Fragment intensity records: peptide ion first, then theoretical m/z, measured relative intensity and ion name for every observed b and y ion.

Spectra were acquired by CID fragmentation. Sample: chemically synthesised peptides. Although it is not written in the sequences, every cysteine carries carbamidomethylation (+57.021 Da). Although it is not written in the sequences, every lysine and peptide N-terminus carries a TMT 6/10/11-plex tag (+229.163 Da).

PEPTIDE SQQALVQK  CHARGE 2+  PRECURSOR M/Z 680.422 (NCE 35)
317.202,26.2 b1
358.747,1.6 y4++
376.276,77.1 y1
445.261,36.1 b2
458.295,6.6 y6++
504.334,98.3 y2
522.324,3.3 y7++
573.319,59.0 b3
603.403,82.0 y3
644.357,91.8 b4
716.487,54.1 y4
757.441,100.0 b5
787.524,67.2 y5
856.509,80.3 b6
915.582,34.4 y6
984.568,49.2 b7
1043.641,21.3 y7

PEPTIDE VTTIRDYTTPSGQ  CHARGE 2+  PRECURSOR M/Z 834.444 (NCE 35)
291.130,4.9 y3
329.239,26.8 b1
388.183,61.0 y4
430.286,9.8 b2
458.277,36.6 b6++
489.230,17.1 y5
531.334,12.2 b3
539.808,4.9 b7++
590.278,9.8 y6
640.856,41.5 b9++
644.418,12.2 b4
689.382,9.8 b10++
732.898,48.8 b11++
753.341,29.3 y7
761.409,100.0 b12++
800.519,17.1 b5
915.546,95.1 b6
1024.469,17.1 y9
1078.609,14.6 b7
1137.553,9.8 y10
1179.657,17.1 b8
1238.601,14.6 y11
1280.705,63.4 b9
1339.649,58.5 y12
1464.790,2.4 b11
1521.811,9.8 b12

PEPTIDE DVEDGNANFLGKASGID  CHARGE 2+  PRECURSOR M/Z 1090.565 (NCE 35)
345.197,11.0 b1
444.266,7.0 b2
573.308,17.0 b3
688.335,100.0 b4
745.357,5.0 b5
819.477,6.0 y6
859.399,48.0 b6
876.499,30.0 y7
895.478,39.0 b13++
930.437,17.0 b7
938.994,27.0 b14++
967.505,58.0 b15++
989.583,15.0 y8
1024.047,78.0 b16++
1044.479,15.0 b8
1136.651,11.0 y9
1191.548,16.0 b9
1250.694,12.0 y10
1304.632,20.0 b10
1321.731,7.0 y11
1361.653,6.0 b11
1435.774,3.0 y12
1492.796,63.0 y13
1607.823,9.0 y14
1718.911,2.0 b12
1736.865,4.0 y15
1835.934,6.0 y16

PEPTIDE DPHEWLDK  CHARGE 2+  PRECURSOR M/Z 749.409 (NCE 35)
345.197,69.0 b1
376.276,66.0 y1
442.250,2.0 b2
460.258,1.0 y5++
491.303,16.0 y2
528.787,8.0 y6++
561.775,1.0 b7++
577.314,25.0 y7++
579.309,14.0 b3
604.387,18.0 y3
708.351,39.0 b4
790.466,46.0 y4
894.431,11.0 b5
919.509,19.0 y5
1007.515,12.0 b6
1056.568,5.0 y6
1122.542,58.0 b7
1153.620,100.0 y7

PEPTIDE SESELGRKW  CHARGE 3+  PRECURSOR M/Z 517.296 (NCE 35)
205.097,1.0 y1
317.202,2.0 b1
388.242,2.0 y4++
444.784,100.0 y5++
446.245,18.0 b2
494.767,5.0 b7++
533.277,5.0 b3
552.822,23.0 y7++
562.355,13.0 y2
617.343,3.0 y8++
662.319,48.0 b4
775.404,4.0 b5
832.425,2.0 b6